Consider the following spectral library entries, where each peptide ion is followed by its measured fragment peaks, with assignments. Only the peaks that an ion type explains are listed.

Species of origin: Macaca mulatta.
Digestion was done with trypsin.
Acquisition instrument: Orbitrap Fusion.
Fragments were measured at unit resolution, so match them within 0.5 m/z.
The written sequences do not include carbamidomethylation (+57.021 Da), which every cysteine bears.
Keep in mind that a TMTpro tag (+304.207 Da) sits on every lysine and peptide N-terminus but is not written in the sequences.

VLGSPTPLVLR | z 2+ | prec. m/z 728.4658
BEGIN PEAKS
376.3;0.17 a1,
404.3;0.46 b1,
517.4;0.30 b2,
518.4;0.05 b2 13C,
574.4;0.15 b3,
597.5;0.07 y5,
661.5;0.40 b4,
719.5;0.17 p-H2O++,
778.5;0.08 y7-NH3,
795.6;0.41 y7,
796.5;0.09 y7 13C,
859.5;0.20 b6,
882.6;0.13 y8,
939.7;0.71 y9,
940.7;0.13 y9 13C,
1052.7;1.00 y10,
1053.7;0.33 y10 13C,
1069.7;0.09 b8,
1168.7;0.12 b9,
1281.9;0.16 b10
END PEAKS
Estimated confidence: 0.99

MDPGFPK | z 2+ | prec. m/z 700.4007
BEGIN PEAKS
436.3;0.06 b1,
451.4;0.02 y1,
548.4;0.37 y2,
549.4;0.04 y2 13C,
551.3;0.93 b2,
691.4;0.06 p-H2O++,
705.4;0.02 b4,
824.5;0.03 a5,
849.6;1.00 y5,
850.6;0.23 y5 13C,
852.5;0.25 b5,
853.5;0.04 b5 13C,
964.6;0.06 y6
END PEAKS
Estimated confidence: 0.99